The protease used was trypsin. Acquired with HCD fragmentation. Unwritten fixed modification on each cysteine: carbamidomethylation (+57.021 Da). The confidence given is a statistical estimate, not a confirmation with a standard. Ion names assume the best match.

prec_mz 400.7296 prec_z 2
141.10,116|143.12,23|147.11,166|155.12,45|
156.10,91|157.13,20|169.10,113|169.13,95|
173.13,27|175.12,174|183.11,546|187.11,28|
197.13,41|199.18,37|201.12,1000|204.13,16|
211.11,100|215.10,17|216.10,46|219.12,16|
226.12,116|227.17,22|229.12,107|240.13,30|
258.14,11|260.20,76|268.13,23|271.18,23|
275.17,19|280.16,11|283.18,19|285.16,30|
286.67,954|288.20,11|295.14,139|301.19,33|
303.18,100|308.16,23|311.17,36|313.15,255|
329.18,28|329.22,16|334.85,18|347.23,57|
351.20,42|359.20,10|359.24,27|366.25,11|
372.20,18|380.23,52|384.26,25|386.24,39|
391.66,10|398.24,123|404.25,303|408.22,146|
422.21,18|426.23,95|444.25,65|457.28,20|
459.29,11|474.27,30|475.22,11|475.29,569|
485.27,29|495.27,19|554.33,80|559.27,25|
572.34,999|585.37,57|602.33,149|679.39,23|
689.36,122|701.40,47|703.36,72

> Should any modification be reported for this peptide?
The answer is no.

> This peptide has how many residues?
A total of 8 residues.

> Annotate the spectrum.
y1 +K 147.11
y2 +L 260.20
y3 +S 347.23
y4 +G 404.25
y5 +A 475.29
y6 +P 572.34
y6^2 286.67
b2 +EV 229.12
y3-H2O 329.22
y4-H2O 386.24
y5-H2O 457.28
y6-H2O 554.33
b2-H2O 211.11
b3-H2O 308.16
a2 201.12
int PA-CO 141.10
int PA 169.10
int VP-CO 169.13
int VP 197.13
int AGS 216.10
int PAG 226.12
int GSL-H2O 240.13
int GSL 258.14
int PAGS 313.15
int AGSL 329.18
int PAGSL 426.23

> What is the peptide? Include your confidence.
EVPAGSLK (prob. 99%)

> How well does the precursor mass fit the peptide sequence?
Error +0.8 ppm vs. calculated m/z 400.7293.

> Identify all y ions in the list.
y1, y2, y3, y4, y5 and y6.